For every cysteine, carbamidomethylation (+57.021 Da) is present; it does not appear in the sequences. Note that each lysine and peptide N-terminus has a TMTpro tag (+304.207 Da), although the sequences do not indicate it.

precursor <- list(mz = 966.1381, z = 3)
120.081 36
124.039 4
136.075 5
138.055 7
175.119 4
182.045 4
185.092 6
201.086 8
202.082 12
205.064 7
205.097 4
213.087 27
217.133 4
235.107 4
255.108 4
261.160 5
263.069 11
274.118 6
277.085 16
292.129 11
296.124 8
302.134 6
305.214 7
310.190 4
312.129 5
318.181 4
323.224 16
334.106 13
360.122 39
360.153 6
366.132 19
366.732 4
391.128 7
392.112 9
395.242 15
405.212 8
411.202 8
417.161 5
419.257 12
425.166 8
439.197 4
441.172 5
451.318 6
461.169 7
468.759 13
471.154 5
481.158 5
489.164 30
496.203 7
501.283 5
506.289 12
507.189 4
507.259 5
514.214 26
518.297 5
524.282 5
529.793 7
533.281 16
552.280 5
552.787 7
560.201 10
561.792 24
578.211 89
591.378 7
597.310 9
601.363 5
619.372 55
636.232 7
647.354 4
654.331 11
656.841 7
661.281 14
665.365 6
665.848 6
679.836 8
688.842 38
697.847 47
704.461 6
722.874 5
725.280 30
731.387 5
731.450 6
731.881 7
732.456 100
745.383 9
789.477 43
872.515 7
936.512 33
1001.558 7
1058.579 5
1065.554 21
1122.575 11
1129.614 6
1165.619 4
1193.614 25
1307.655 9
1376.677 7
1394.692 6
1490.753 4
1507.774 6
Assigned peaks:
y(3)+ +M(+15.99)EA 366.13
y(4)+ +D 481.16
y(5)+ +P 578.21
y(6)+ +F 725.28
b(1)+ +N 419.26
b(2)+ +S 506.29
b(3)+ +L 619.37
b(4)+ +L 732.46
b(5)+ +G 789.48
b(6)+ +M(+15.99) 936.51
b(7)+ +E 1065.55
b(8)+ +G 1122.58
b(9)+ +A 1193.61
b(10)+ +N 1307.66
b(11)+ +S 1394.69
b(12)+ +I 1507.77
y(2)-H2O+ 201.09
y(3)-CH4SO+ 302.13
y(4)-CH4SO+ 417.16
y(5)-CH4SO+ 514.21
y(5)-H2O+ 560.20
y(6)-CH4SO+ 661.28
b(3)-H2O+ 601.36
b(6)-CH4SO+ 872.52
b(7)-CH4SO+ 1001.56
b(8)-CH4SO+ 1058.58
b(9)-CH4SO+ 1129.61
b(11)-H2O+ 1376.68
b(12)-NH3+ 1490.75
a(3)+ 591.38
a(4)+ 704.46
a(9)+ 1165.62
PD-CO internal 185.09
NS internal 202.08
GM(+15.99) internal 205.06
GF internal 205.10
PD internal 213.09
FS internal 235.11
IF internal 261.16
DM(+15.99) internal 263.07
FSG-H2O internal 274.12
M(+15.99)E internal 277.09
FSG internal 292.13
GFL internal 318.18
GM(+15.99)E internal 334.11
PDM(+15.99) internal 360.12
FPD internal 360.15
GM(+15.99)EG internal 391.13
DM(+15.99)E internal 392.11
IFSG internal 405.21
FSGF internal 439.20
PDM(+15.99)E internal 489.16
FPDM(+15.99) internal 507.19
F immonium 120.08
intact tag 305.21
Hits:
  NSLLGM(+15.99)EGANSIFSGFLLFPDM(+15.99)EA, 99%
PTMs: oxidation on M6 and oxidation on M22; Monoisotopic mass: 2895.3995 Da; Error: -2.4 ppm; Bond coverage: 16 of 23; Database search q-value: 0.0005; Source protein: Complement C1q subcomponent subunit B (C1QB, P02746); Position in protein: 230-253; Organism: Homo sapiens

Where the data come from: Taxonomy: Homo sapiens. For digestion, trypsin was used. Fragmentation was carried out by HCD, with Orbitrap Exploris 480 as the instrument.